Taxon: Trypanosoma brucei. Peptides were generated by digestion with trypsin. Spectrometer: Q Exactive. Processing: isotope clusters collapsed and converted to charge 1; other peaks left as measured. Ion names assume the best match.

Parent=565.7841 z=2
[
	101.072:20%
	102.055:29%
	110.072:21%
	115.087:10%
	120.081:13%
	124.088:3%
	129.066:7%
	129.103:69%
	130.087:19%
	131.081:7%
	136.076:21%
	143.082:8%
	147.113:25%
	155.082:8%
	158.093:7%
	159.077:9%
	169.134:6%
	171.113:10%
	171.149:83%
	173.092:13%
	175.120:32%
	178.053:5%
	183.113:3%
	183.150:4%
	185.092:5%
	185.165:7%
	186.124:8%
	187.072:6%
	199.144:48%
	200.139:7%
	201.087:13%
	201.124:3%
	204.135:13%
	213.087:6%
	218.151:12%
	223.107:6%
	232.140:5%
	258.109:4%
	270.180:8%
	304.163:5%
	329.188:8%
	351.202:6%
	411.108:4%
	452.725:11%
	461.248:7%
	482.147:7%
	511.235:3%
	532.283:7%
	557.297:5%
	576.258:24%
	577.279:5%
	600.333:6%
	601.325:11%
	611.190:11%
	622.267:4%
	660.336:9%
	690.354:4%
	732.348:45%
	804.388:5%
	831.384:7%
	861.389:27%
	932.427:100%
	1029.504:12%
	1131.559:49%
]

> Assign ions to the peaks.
{"102.055": "immonium E", "158.093": "y1-NH3", "171.149": "a2", "175.120": "y1", "199.144": "b2", "258.109": "int AEG", "270.180": "b3", "576.258": "y5", "732.348": "y7", "861.389": "y8", "932.427": "y9"}

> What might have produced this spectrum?
VVAEGVSC(cam)GPR [99%]